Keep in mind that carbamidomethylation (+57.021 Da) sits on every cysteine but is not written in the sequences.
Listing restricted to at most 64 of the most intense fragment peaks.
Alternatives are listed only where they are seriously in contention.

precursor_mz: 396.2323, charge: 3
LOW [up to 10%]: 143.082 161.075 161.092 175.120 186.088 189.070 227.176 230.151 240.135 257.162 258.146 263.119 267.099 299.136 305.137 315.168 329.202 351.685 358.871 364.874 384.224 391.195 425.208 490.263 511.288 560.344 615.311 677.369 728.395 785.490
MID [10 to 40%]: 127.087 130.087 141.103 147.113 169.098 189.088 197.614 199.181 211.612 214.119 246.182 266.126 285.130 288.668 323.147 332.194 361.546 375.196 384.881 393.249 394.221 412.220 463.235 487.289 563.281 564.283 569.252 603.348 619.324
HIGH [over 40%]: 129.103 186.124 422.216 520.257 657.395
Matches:
#1 NVSTKPSNIVK	confident
Modified residues: none
Precursor mass error: +2.8 ppm
Share of listed intensity explained: 37%
Bond coverage: 6 of 10
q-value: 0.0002
Organism: Homo sapiens
Measured neutral mass: 1185.675 Da
Order taken from the database: N1-V2, S3-T4, S7-I9
Identified fragments: y1-H2O at 129.10, a2 at 186.12, y6 at 657.40, y1 at 147.11, y1-NH3 at 130.09, y9 2+ at 487.29, y7 2+ at 393.25, int(PSNI) at 412.22, y2 at 246.18, b2 at 214.12, y7 at 785.49, int(PSN) at 299.14, int(PSNIV) at 511.29, int(SNI) at 315.17, y6 2+ at 329.20, y5 at 560.34

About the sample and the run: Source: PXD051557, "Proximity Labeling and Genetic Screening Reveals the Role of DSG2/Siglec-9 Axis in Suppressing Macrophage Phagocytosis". Sample: Homo sapiens. Sample conditions: strain: A375 melanoma cell line; material: cells; extract: streptavidin enrichment of biotinylated proteins. Protein digestion was performed with trypsin. MS/MS on Q Exactive, fragmentation by HCD.